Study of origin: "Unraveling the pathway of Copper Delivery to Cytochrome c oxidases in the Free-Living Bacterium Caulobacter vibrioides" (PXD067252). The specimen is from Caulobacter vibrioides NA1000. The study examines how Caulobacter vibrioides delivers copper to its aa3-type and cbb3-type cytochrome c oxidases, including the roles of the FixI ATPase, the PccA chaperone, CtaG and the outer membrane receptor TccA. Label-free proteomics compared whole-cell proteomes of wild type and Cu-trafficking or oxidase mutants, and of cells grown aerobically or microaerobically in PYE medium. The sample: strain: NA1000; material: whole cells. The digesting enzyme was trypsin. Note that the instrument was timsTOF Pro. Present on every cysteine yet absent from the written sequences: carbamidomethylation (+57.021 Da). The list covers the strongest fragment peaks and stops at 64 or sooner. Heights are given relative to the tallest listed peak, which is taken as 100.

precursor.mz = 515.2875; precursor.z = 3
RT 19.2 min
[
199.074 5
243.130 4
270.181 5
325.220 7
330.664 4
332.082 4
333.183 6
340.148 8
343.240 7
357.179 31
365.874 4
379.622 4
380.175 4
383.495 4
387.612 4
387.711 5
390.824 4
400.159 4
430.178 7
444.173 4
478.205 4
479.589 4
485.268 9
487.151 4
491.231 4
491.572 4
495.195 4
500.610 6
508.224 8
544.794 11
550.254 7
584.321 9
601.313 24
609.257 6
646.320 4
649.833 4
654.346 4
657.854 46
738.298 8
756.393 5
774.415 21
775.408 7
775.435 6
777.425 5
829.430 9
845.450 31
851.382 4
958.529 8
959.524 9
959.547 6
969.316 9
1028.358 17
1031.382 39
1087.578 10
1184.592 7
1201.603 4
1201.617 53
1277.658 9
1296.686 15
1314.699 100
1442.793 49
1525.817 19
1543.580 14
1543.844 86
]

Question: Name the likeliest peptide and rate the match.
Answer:
1. TKLNELAPREGSTK (very high, 99%)

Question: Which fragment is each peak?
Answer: 774.415 [y7] | 387.711 [y7²⁺] | 845.450 [y8] | 958.529 [y9] | 1087.578 [y10] | 1201.617 [y11] | 601.313 [y11²⁺] | 1314.699 [y12] | 657.854 [y12²⁺] | 1442.793 [y13] | 343.240 [b3] | 1296.686 [b12] | 330.664 [y6-NH3²⁺] | 756.393 [y7-H2O] | 1184.592 [y11-NH3] | 325.220 [b3-H2O] | 1543.844 [prec] | 357.179 [internal LNE] | 485.268 [internal KLNE] | 959.524 [y9 M+1]